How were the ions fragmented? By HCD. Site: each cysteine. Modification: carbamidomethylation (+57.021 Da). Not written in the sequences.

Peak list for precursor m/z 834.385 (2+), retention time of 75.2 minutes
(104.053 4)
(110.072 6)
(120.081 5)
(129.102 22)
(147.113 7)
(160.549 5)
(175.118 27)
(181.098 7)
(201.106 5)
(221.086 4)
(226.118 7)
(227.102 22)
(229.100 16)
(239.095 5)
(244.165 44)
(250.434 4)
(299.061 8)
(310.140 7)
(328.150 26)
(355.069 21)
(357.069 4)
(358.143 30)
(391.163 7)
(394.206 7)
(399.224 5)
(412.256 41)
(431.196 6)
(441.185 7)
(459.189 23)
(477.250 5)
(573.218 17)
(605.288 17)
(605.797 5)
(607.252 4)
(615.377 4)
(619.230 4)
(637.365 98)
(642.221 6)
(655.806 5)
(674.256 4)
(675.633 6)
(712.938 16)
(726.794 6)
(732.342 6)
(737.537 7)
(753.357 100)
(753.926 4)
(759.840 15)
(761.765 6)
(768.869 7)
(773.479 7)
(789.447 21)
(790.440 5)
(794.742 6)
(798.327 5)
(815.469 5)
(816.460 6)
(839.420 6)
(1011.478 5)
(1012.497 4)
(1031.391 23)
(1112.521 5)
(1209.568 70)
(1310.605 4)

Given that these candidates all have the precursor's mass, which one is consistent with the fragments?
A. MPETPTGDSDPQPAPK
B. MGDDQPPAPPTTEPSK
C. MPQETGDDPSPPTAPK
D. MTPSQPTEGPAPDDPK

Best fit: A
Matched ions (b and y): 16 for A, 2 for B, 4 for C and 3 for D.

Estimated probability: 99%
Identified fragments: immonium M at 104.053, y1-H2O at 129.102, y1 at 147.113, a2 at 201.106, internal PQ at 226.118, internal PE at 227.102, b2 at 229.100, y2 at 244.165, internal PET-H2O at 310.140, internal PET at 328.150, b3 at 358.143, internal PQPA at 394.206, y4 at 412.256, a4 at 431.196, b4-H2O at 441.185, b4 at 459.189, internal PTGDSD at 573.218, y12 2+ at 605.288, y6 at 637.365, y13 2+ at 655.806, y15 2+ at 768.869, y8 at 839.420, y10 at 1011.478, b10 at 1031.391, y11 at 1112.521, y12 at 1209.568, y13 at 1310.605